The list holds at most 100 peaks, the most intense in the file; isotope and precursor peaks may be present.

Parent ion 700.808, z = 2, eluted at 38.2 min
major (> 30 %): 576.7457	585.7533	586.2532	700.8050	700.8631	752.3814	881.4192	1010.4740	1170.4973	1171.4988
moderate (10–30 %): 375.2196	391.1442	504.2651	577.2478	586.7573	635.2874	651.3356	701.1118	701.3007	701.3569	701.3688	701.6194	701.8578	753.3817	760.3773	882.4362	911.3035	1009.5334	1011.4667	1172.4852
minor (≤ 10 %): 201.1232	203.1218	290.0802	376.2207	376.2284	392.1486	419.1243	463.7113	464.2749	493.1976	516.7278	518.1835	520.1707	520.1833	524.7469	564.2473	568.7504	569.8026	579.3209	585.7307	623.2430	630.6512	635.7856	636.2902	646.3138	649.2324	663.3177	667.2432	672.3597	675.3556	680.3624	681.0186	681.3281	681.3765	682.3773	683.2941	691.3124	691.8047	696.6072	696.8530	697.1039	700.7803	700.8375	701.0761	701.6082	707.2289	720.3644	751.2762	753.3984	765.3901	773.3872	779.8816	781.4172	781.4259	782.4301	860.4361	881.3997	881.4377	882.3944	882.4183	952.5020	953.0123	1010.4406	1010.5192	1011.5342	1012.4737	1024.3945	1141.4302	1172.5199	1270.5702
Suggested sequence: MVC(cam)EETFEDIK (firm)
Molecular formula: C59H93N13O22S2
Calculated mass: 1399.6000 Da
Share of listed intensity explained: 57%
Backbone bonds with an ion: 9 of 10
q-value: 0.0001
From protein: Uncharacterized protein (NEF87_004556, A0ABY6I0C3)
Organism: Candidatus Lokiarchaeum
Precursor neutral mass: 1399.601 Da
Fragment assignments: 203.1218 = a2, 290.0802 = internal C(cam)E, 375.2196 = y3, 376.2207 = y3 iso1, 391.1442 = b3, 392.1486 = b3 iso1, 419.1243 = internal C(cam)EE, 504.2651 = y4, 520.1707 = internal C(cam)EET, 520.1833 = b4, 576.7457 = y9-H2O^2, 577.2478 = y9-H2O^2 iso1, 585.7533 = y9^2, 586.2532 = y9^2 iso1, 586.7573 = y9^2 iso2, 635.2874 = y10^2, 635.7856 = y10^2 iso1, 636.2902 = y10^2 iso2, 649.2324 = b5, 651.3356 = y5, 691.8047 = parent-H2O^2, 700.8050 = parent^2, 752.3814 = y6, 753.3817 = y6 iso1, 881.4192 = y7, 882.4183 = y7 iso1, 1010.4740 = y8, 1141.4302 = b9, 1170.4973 = y9, 1171.4988 = y9 iso1

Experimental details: Sample from Candidatus Lokiarchaeum ossiferum. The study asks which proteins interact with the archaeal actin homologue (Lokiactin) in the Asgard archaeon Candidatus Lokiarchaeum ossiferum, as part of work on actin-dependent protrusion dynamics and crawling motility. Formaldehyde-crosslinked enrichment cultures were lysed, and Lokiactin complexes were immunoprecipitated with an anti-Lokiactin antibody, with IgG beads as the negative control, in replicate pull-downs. Mild formaldehyde crosslinking, detergent lysis, anti-Lokiactin or IgG magnetic-bead IP; on-bead LysC/trypsin digestion, C18 StageTips; nanoLC (Aurora C18, 60 min gradient) on timsTOF HT in DDA-PASEF mode; FragPipe label-free quantification. Sample details: material: formaldehyde-crosslinked cell lysate; treatment: anti-Lokiactin antibody pull-down; extract: immunoprecipitation, on-bead digest. The digestion used trypsin. The instrument used was timsTOF HT.